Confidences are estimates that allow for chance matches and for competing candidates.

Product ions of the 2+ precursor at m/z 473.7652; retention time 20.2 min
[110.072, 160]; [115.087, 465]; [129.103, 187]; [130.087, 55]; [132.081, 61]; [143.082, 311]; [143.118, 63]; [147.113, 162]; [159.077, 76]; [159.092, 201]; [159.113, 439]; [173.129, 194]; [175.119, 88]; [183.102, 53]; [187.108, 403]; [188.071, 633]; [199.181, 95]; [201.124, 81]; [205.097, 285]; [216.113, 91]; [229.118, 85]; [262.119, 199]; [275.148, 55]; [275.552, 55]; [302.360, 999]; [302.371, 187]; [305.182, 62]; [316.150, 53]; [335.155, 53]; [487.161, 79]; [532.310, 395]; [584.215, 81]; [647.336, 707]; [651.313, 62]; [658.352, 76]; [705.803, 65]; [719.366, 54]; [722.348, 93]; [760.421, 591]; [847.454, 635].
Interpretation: VSIDINSAK (secure)
PTMs: none; Chemical formula: C40H71N11O15; Theoretical neutral mass: 945.5131 Da; Error: +2.9 ppm; Matched intensity: 45%; Bonds covered: 6 of 8; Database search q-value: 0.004; Termini: one end was not made by the enzyme
Ions assigned: 647.336 is y(6) | 847.454 is y(8) | 760.421 is y(7) | 159.113 is a(2) | 187.108 is b(2) | 532.310 is y(5) | 129.103 is y(1)-H2O | 147.113 is y(1) | 229.118 is int(ID) | 201.124 is y(2)-NH3 | 159.077 is int(SA) | 305.182 is y(3) | 130.087 is y(1)-NH3 | 316.150 is int(SID)

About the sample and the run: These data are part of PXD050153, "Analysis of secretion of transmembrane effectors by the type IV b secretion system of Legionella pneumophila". organism=Legionella pneumophila. Proteolytic enzyme: trypsin. Instrument used: Q Exactive. Fragmentation used: HCD.